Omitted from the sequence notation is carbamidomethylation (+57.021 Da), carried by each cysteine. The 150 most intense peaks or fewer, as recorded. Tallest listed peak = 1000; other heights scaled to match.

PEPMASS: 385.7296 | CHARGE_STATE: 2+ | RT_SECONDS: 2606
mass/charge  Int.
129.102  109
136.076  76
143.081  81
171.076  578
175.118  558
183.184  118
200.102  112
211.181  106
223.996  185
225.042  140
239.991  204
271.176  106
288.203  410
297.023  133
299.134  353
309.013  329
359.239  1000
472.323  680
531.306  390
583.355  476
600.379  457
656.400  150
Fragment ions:
  175.118 y1 +R
  288.203 y2 +L
  359.239 y3 +A
  472.323 y4 +I
  299.134 b3 +SNP
  271.176 y2-NH3
Putative peptide: SNPIALR (prob. 0.95)
Molecular formula: C33H59N11O10 | Monoisotopic mass: 769.4446 Da | Precursor mass error: +0.0 ppm | Intensity explained: 46% | Bonds covered: 4 of 6 | Source protein: Netrin receptor UNC5D (UNC5D, Q6UXZ4) | Location: 68-74 | Protein's organism: Homo sapiens | Measured neutral mass: 769.445 Da | Order not fixed by the main ion series: S1-P3

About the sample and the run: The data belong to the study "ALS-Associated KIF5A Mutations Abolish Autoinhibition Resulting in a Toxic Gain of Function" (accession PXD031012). The sample originates from Homo sapiens. Sample details: strain: SK-N-AS; material: cell lysate; treatment: anti-V5 immunoprecipitation; time: 24 h after transfection; extract: V5 immunoprecipitate eluate; method: nanoLC C18, positive mode, DDA, Q Exactive. Digestion protease: trypsin.